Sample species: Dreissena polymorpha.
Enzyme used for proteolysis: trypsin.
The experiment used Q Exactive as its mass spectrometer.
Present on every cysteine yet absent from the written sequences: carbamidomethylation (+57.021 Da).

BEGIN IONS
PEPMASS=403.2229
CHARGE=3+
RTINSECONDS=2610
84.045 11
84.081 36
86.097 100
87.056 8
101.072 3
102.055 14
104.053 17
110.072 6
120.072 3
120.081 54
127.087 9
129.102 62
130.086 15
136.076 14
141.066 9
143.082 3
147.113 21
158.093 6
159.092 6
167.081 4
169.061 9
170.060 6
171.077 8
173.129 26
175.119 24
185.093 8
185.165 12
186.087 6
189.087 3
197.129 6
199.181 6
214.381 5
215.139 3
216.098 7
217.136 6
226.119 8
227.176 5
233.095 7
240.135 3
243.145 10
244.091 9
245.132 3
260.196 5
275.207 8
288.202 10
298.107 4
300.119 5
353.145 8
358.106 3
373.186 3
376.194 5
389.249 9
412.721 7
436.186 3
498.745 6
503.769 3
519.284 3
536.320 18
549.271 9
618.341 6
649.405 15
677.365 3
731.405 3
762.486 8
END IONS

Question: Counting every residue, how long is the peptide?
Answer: Peptide length = 10 residues.

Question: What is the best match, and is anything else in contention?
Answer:
1) ANEMLLFNKK (99%)

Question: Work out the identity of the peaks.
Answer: y1 147.113, y2 275.207, y3 389.249, y4 536.320, y5 649.405, y6 762.486, b2 186.087, y1-H2O 129.102, y1-NH3 130.086, b2-NH3 169.061, b3-NH3 298.107, a2 158.093, int(LL-CO) 199.181, int(NE-CO) 216.098, int(ML-CO) 217.136, int(LL) 227.176, int(NK) 243.145, int(NE) 244.091, int(ML) 245.132, imm. E-H2O 84.045, imm. K-NH3 84.081, imm. L/I 86.097, imm. N 87.056, imm. E 102.055, imm. M 104.053, imm. F 120.081

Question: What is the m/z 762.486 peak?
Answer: The ion observed at m/z 762.486 is y6. It represents the last 6 residues (LLFNKK), charge 1+.

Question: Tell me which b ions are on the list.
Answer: b2.